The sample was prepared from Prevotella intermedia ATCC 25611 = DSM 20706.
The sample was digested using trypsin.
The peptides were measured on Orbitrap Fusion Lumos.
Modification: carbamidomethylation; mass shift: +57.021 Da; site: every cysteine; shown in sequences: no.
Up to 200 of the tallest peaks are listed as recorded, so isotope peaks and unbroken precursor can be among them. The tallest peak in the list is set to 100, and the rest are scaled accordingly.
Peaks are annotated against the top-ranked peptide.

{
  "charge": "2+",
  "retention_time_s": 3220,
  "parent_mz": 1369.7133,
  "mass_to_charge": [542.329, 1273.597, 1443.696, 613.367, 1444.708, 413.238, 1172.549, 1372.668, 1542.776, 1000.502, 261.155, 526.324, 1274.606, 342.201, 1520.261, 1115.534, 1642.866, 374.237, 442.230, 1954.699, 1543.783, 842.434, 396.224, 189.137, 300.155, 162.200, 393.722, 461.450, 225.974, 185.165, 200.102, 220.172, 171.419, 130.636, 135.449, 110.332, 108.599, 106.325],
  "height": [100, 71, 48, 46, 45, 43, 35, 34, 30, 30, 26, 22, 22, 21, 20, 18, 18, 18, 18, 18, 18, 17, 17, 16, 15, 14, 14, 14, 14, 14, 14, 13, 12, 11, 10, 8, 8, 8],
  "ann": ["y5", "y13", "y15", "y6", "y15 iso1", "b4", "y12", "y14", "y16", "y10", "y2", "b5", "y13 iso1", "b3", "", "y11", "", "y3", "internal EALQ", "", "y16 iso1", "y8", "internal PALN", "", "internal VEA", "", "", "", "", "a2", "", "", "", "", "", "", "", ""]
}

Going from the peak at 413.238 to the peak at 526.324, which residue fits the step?
The peaks are 113.086 apart, matching leucine or isoleucine (L/I) with residue mass 113.084.

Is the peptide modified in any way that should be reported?
Negative.

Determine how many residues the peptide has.
27 residues long.

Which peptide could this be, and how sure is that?
LVEALQSLDQVVAVTGDGTNDAPALNK
Probability correct: 0.99

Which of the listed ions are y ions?
y2, y3, y5, y6, y8, y10, y11, y12, y13, y14, y15 and y16.

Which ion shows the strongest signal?
What appears at m/z 542.329 is y5, namely the last 5 residues (PALNK), charge 1+.